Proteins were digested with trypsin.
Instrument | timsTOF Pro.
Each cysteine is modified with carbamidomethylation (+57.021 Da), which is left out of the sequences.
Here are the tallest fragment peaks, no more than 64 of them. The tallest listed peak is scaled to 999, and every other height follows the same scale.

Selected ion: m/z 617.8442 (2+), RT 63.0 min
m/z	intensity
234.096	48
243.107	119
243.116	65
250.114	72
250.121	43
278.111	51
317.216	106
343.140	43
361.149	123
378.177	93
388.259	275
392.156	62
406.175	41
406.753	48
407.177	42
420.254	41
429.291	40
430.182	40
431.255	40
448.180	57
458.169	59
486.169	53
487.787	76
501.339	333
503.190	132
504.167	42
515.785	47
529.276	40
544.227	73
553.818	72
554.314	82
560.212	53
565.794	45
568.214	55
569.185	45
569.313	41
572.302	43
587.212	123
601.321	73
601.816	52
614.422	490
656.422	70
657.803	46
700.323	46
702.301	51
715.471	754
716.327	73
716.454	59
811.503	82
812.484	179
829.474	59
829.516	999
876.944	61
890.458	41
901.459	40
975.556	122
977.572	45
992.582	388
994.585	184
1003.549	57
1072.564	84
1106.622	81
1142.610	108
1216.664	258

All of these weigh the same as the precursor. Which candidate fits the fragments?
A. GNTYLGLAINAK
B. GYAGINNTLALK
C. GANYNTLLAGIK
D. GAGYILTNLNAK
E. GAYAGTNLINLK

C (GANYNTLLAGIK).

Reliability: 99%
Peak assignments: 829.516: y8, 715.471: y7, 614.422: y6, 992.582: y9, 501.339: y5, 388.259: y4, 812.484: y8-17, 503.190: b5-17, 975.556: y9-17, 243.107: b3, 317.216: y3, 378.177: a4, 811.503: y8-18, 1106.622: y10, 487.787: y9-18^2+, 716.327: b7-18, 553.818: y10^2+, 392.156: internal NYN, 406.753: y8-17^2+, 406.175: b4, 901.459: b9-17